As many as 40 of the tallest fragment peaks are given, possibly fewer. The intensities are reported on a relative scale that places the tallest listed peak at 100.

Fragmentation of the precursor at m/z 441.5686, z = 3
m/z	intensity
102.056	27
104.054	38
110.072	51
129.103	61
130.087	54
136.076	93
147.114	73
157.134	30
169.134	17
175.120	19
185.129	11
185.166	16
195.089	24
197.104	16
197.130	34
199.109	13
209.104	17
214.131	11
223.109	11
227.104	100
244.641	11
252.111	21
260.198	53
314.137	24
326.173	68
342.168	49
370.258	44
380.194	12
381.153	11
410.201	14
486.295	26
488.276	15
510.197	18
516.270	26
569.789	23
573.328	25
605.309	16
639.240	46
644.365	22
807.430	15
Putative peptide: LAHGHYASPEIK
Estimated probability: 99%
Close rivals: none in contention
Mods: none | Chemical formula: C60H91N17O17 | Theoretical neutral mass: 1321.6779 Da | Precursor mass error: +4.6 ppm | Intensity explained: 66% | Organism: Homo sapiens | Measured neutral mass: 1321.684 Da | Order taken from the database: H3-H5, P9-E10
Fragment assignments: 102.056 = E immonium, 110.072 = H immonium, 129.103 = y1-18, 130.087 = y1-17, 136.076 = Y immonium, 147.114 = y1, 157.134 = a2, 185.129 = b2, 195.089 = int. HG, 199.109 = int. PE-28, 209.104 = int. AH, 227.104 = int. PE, 260.198 = y2, 314.137 = int. SPE, 380.194 = y10^3, 410.201 = b8-18^2, 486.295 = y4, 488.276 = a5, 516.270 = b5, 569.789 = y10^2, 573.328 = y5, 605.309 = y11^2, 644.365 = y6, 807.430 = y7

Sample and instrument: Taxonomy: Homo sapiens. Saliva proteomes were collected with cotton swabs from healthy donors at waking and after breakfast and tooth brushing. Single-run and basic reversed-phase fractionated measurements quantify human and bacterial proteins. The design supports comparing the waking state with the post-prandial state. Fragmentation was done with HCD.